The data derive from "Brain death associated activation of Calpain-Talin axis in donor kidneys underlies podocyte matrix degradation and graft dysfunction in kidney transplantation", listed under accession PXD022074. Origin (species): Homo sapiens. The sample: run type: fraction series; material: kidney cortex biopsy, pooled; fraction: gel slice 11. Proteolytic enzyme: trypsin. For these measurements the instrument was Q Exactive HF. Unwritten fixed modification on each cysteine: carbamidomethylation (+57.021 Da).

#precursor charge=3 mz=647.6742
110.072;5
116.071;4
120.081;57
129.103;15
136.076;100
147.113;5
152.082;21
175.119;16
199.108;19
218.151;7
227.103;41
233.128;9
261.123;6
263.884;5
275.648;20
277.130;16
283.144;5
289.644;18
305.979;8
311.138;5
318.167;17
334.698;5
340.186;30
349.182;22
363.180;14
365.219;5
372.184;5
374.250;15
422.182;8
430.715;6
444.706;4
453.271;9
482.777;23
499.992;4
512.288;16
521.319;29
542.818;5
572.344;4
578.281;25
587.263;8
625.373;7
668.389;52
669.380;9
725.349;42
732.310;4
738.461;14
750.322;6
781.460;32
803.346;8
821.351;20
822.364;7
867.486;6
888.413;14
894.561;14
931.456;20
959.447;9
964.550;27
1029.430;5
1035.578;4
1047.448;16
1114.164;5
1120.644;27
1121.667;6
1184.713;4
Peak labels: 175.12 y1 | 374.25 y3 | 521.32 y4 | 668.39 y5 | 334.70 y5++ | 781.46 y6 | 894.56 y7 | 1120.64 y9 | 277.13 b2 | 587.26 b4 | 750.32 b5 | 821.35 b6 | 1047.45 b8 | 422.18 b3-H2O | 732.31 b5-H2O | 803.35 b6-H2O | 1029.43 b8-H2O | 152.08 a1 | 199.11 PE-CO internal | 227.10 PE internal | 233.13 PY-CO internal | 261.12 PY internal | 283.14 YF-CO internal | 311.14 YF internal | 340.19 PEL internal | 453.27 PELL internal | 110.07 imm(H) | 120.08 imm(F) | 136.08 imm(Y)
First choice: [+42.0106]-HPYFYAPELLFFAKR
Confidence: tentative, 50%
Lower-ranked matches: something unlisted [tentative, 50%]
Precursor neutral mass: 1940.001 Da